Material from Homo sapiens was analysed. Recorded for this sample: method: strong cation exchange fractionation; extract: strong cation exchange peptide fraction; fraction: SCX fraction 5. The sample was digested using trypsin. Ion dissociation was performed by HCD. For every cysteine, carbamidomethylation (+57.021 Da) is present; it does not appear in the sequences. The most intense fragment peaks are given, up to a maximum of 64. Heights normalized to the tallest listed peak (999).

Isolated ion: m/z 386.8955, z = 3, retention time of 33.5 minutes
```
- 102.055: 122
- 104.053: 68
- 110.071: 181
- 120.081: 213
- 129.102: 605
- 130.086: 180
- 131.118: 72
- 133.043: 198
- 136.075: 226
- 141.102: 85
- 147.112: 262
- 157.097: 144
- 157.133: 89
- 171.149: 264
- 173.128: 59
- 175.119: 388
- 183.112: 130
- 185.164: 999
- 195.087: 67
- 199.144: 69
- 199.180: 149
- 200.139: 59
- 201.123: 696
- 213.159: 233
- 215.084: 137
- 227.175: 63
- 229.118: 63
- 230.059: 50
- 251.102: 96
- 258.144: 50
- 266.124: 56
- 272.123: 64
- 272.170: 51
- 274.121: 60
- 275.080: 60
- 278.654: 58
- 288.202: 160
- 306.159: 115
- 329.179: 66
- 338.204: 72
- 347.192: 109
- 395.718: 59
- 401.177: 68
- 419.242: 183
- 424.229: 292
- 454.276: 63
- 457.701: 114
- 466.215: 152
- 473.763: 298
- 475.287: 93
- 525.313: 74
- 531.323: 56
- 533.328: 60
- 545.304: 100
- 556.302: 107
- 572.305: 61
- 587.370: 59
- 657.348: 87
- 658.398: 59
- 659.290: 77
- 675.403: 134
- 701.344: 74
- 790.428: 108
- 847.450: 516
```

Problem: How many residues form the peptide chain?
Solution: 11 residues in total.

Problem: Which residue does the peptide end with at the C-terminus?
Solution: Lysine, K.

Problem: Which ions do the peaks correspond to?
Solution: 147.11 -> y1; 347.19 -> y3; 475.29 -> y4; 675.40 -> y6; 338.20 -> y6(2+); 790.43 -> y7; 395.72 -> y7(2+); 847.45 -> y8; 424.23 -> y8(2+); 473.76 -> y9(2+); 213.16 -> b2; 129.10 -> y1-H2O; 130.09 -> y1-NH3; 258.14 -> y2-H2O; 329.18 -> y3-H2O; 185.16 -> a2; 272.12 -> internal VGD; 102.06 -> immonium E

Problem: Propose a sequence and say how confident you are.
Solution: {"LVVGDSLKAEK": "99%"}

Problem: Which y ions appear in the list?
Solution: y1, y3, y4, y6, y7, y8 and y9.

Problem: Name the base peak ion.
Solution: The ion observed at m/z 185.164 is a2. It represents the first 2 residues (LV), charge 1+, minus CO.

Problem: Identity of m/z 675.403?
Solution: The signal at m/z 675.403 corresponds to y6, namely the last 6 residues (SLKAEK), charge 1+.

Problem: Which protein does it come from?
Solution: Protein PRRC2A (PRRC2A, P48634), residues 1773 to 1783.